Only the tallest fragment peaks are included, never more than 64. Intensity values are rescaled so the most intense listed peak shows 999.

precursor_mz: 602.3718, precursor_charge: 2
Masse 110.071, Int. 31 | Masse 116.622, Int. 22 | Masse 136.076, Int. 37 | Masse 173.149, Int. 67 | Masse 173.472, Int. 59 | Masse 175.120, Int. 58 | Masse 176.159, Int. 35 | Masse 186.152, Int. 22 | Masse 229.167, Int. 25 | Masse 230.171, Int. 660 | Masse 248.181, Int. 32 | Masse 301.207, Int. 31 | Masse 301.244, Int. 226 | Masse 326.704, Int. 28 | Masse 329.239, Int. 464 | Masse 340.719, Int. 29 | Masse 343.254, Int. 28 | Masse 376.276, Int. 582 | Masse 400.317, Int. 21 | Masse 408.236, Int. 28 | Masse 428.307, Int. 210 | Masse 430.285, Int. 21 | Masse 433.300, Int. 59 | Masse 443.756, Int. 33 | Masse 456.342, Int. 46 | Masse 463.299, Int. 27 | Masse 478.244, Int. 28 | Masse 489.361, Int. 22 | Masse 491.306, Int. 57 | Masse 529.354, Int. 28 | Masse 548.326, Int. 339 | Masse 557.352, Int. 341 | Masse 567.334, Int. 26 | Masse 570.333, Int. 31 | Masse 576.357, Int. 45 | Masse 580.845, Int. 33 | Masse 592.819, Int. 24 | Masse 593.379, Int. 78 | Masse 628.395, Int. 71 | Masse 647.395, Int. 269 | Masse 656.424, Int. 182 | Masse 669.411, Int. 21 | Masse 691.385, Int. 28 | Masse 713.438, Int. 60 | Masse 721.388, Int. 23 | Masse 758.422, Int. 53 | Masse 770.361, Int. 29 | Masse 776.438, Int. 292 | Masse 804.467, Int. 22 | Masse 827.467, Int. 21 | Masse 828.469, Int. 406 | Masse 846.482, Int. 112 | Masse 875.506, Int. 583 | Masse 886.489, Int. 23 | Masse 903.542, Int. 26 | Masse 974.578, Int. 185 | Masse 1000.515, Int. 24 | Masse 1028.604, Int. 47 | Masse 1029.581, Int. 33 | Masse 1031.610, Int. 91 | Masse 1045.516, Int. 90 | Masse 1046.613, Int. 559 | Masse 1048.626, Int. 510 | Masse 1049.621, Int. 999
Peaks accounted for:
376.276 → y1
491.306 → y2
548.326 → y3
647.395 → y4
776.438 → y5
875.506 → y6
329.239 → b1
428.307 → b2
557.352 → b3
656.424 → b4
713.438 → b5
828.469 → b6
758.422 → y5-18
301.244 → a1
400.317 → a2
529.354 → a3
230.171 → intact tag
Proposed sequence: [TMT6plex]-VVEVGDK[TMT6plex]
Assignment confidence: secure
Modifications: a TMT 6/10/11-plex tag on the N-terminus and a TMT 6/10/11-plex tag on K7; Calculated monoisotopic mass: 1202.7276 Da; Error: +1.2 ppm; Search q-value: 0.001; Protein match: Uncharacterized protein (CHLRE_06g258700v5, A0A2K3DMK8); Residues the ladder does not order: none

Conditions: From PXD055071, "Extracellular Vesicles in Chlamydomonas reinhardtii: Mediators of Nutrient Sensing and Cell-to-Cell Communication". Material from Chlamydomonas reinhardtii was analysed. Conditions of this sample: material: extracellular vesicles from culture medium. Digestion protease: trypsin. The measurements used Orbitrap Fusion as the mass spectrometer and HCD for fragmentation.